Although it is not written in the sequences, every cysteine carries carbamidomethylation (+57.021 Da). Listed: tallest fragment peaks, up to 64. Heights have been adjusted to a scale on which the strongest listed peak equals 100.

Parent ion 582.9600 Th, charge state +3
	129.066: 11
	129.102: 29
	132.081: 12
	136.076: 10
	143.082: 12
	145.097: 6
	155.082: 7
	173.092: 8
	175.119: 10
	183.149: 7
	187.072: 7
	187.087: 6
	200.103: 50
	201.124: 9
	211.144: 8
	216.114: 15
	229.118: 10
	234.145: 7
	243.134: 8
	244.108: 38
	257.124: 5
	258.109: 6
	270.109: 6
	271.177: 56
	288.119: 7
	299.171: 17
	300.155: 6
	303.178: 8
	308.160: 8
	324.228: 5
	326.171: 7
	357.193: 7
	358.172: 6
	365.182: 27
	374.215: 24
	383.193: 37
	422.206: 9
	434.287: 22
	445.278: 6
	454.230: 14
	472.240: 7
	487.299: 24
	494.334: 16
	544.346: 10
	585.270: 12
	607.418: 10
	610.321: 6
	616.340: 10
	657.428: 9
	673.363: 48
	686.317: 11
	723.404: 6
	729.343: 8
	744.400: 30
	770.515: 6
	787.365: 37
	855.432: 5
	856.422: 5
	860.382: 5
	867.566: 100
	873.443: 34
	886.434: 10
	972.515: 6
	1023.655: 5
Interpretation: GWLETSTVEAGELAQR
Probability: 0.99
Other candidates: none close
PTMs: none; Monoisotopic mass: 1745.8584 Da; Intensity explained: 28%; Bonds covered: 11 of 15; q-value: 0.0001; From protein: 1-(5-phosphoribosyl)-5-[(5-phosphoribosylamino)methylideneamino] imidazole-4-carboxamide isomerase (hisA, P74561); Protein positions: 139-154; Stretches of unproven order: G1-W2, E4-T7
Peaks accounted for: 175.119 = y1; 216.114 = a2; 244.108 = b2; 258.109 = EAG internal; 300.155 = VEA internal; 303.178 = y2; 357.193 = b3; 374.215 = y3; 487.299 = y4; 616.340 = y5; 673.363 = y6; 744.400 = y7; 855.432 = y8-H2O; 856.422 = b8-H2O; 873.443 = y8; 972.515 = y9
Probably co-isolated: AAGVPLIVAINK, charge 2, m/z 583.37; its peaks: 143.082 = b2; 200.103 = b3; 299.171 = b4; 445.278 = y4; 544.346 = y5; 657.428 = y6; 770.515 = y7; 867.566 = y8; 1023.655 = y10

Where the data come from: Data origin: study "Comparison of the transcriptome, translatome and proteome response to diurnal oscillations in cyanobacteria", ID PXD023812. The sample under study is from Synechocystis sp. PCC 6803 substr. GT-I. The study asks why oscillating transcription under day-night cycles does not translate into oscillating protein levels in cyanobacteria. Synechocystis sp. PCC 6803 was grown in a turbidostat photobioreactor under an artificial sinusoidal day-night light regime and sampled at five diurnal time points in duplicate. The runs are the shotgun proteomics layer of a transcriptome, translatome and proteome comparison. Recorded for this sample: strain: PCC 6803 substrain GT-I; material: cells; medium: BG-11; setting: turbidostat photobioreactor, artificial day-night light regime, 7% CO2. Proteolytic enzyme: trypsin. Spectra from Q Exactive HF, fragmentation method HCD.